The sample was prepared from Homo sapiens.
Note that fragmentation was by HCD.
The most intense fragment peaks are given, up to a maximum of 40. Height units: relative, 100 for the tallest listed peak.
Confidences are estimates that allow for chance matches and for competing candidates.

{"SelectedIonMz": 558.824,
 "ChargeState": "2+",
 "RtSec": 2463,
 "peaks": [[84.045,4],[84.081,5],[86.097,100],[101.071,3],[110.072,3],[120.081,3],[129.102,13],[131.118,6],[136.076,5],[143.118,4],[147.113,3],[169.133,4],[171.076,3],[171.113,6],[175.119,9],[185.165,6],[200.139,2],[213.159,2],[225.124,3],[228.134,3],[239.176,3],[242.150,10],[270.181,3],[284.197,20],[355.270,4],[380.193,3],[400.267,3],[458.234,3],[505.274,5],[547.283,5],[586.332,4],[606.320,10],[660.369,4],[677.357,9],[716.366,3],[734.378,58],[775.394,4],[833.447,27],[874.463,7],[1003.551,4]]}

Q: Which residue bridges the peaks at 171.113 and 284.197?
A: The match is leucine or isoleucine (L/I): gap 113.084, residue mass 113.084.

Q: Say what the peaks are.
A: 86.097 = imm(L/I), 734.378 = y7, 833.447 = y8, 284.197 = b3, 606.320 = y5, 677.357 = y6, 175.119 = y1, 171.113 = b2, 185.165 = internal IV-CO, 505.274 = y4, 143.118 = a2, 1003.551 = y10, 84.045 = imm(Q-NH3), 270.181 = internal GIV, 716.366 = y7-H2O, 101.071 = imm(Q), 228.134 = internal VGA, 213.159 = internal IV

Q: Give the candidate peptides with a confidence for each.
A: LGIVGATTTQR
Assignment confidence: high

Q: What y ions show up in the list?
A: y1, y4, y5, y6, y7, y8 and y10.

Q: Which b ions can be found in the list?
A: b2 and b3.

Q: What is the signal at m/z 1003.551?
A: m/z 1003.551 is due to y10, that is, the last 10 residues (GIVGATTTQR), charge 1+.

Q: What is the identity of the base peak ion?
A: m/z 86.097: imm(L/I), the immonium ion of leucine or isoleucine.